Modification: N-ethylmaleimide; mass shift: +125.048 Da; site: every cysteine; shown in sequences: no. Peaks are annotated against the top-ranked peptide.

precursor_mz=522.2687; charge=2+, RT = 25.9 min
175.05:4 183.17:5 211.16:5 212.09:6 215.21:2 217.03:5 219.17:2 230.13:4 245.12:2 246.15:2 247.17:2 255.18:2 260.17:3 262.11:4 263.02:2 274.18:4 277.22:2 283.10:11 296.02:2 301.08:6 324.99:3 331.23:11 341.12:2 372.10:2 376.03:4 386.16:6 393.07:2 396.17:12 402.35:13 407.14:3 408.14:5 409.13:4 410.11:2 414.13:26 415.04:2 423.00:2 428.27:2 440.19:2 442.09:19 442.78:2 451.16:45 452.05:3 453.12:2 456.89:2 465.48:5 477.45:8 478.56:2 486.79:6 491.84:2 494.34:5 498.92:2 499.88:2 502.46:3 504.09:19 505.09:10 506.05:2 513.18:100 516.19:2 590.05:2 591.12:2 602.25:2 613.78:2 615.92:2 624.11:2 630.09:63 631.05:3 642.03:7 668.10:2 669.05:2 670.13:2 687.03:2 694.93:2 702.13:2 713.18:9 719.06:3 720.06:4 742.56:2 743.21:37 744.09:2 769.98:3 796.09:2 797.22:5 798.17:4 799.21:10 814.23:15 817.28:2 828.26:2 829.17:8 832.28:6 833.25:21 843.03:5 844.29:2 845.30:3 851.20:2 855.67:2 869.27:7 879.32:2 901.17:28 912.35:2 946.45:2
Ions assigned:
m/z 175.05: y1
m/z 274.18: y2
m/z 331.23: y3
m/z 402.35: y4
m/z 630.09: y5
m/z 743.21: y6
m/z 814.23: y7
m/z 901.17: y8
m/z 451.16: y8 2+
m/z 230.13: b3
m/z 301.08: b4
m/z 414.13: b5
m/z 642.03: b6
m/z 713.18: b7
m/z 869.27: b9
m/z 797.22: y7-NH3
m/z 442.09: y8-H2O 2+
m/z 212.09: b3-H2O
m/z 283.10: b4-H2O
m/z 396.17: b5-H2O
m/z 624.11: b6-H2O
m/z 513.18: p-H2O 2+
m/z 415.04: b5 isotope
m/z 631.05: y5 isotope
m/z 744.09: y6 isotope
Candidate sequences:
- AASALCAGVR (confidence 0.99)
Elemental formula: C43H74N14O14S
Cleavages seen: 8 of 9
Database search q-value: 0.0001
Neutral mass: 1042.523 Da
Order taken from the database: none

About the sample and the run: The digestion used trypsin. For these measurements the instrument was Orbitrap Fusion Lumos and fragmentation was done by CID. MS2 resolution: low (0.5 m/z tolerance).